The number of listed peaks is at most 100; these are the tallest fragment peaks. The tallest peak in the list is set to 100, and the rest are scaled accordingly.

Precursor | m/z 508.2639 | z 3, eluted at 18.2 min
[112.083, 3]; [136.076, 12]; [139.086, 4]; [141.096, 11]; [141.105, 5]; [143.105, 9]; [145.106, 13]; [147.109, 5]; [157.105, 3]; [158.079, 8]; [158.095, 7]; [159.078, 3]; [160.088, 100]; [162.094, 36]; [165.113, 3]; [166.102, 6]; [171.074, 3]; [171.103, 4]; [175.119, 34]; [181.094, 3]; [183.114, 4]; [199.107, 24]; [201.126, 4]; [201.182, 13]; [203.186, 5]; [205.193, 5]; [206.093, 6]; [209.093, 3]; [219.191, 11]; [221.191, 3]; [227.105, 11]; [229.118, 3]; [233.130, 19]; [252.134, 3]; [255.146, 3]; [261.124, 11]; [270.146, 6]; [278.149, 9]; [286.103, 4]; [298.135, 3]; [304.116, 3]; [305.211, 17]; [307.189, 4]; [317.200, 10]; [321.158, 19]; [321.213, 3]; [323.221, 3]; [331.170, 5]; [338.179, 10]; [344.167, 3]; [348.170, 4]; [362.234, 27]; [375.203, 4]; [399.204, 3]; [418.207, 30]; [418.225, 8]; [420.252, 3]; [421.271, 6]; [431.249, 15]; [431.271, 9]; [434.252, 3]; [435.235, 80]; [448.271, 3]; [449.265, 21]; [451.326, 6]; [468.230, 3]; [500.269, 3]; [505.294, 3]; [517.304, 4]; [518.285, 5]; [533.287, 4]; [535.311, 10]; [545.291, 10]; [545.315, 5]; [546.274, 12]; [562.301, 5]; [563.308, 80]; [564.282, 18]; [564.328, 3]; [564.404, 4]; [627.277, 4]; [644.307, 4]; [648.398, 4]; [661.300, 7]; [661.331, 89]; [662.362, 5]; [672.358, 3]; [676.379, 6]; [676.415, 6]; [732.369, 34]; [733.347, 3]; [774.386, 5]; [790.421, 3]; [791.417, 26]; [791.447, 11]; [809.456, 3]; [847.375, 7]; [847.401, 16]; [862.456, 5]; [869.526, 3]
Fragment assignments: 175.119 -> y(1)+, 338.179 -> y(2)+, 435.235 -> y(3)+, 564.282 -> y(4)+, 661.331 -> y(5)+, 331.170 -> y(5)++, 732.369 -> y(6)+, 847.401 -> y(7)+, 362.234 -> b(1)+, 449.265 -> b(2)+, 563.308 -> b(3)+, 791.417 -> b(5)+, 862.456 -> b(6)+, 158.095 -> y(1)-NH3+, 321.158 -> y(2)-NH3+, 418.207 -> y(3)-NH3+, 644.307 -> y(5)-NH3+, 431.249 -> b(2)-H2O+, 545.291 -> b(3)-H2O+, 546.274 -> b(3)-NH3+, 774.386 -> b(5)-NH3+, 421.271 -> a(2)+, 535.311 -> a(3)+, 229.118 -> internal-LD, 233.130 -> internal-PY-CO, 261.124 -> internal-PY, 136.076 -> imm. Y, 305.211 -> intact tag
Shortlist: {"[+304.2054]-GSNLDAPEPYR": "99%"}
Mods: an iTRAQ 8-plex tag on the N-terminus | Precursor mass error: -2.1 ppm | Bond coverage: 10 of 10 | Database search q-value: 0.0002 | Source protein: DNA (cytosine-5)-methyltransferase 1 (Dnmt1, P13864) | Observed mass: 1521.770 Da | Order not fixed by the main ion series: none

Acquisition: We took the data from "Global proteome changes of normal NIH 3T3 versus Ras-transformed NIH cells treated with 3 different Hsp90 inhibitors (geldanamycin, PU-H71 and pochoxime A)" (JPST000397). Sample from Mus musculus. Recorded for this sample: material: cultured fibroblast cells; time: 24 h treatment; medium: DMEM with 10% fetal bovine serum; mixed in run: normal NIH-3T3 and Ras-transformed NIH-3T3 cells treated with vehicle (DMSO), geldanamycin, PU-H71 or pochoxime A. Peptides were generated by digestion with trypsin. The instrument used was TripleTOF 5600.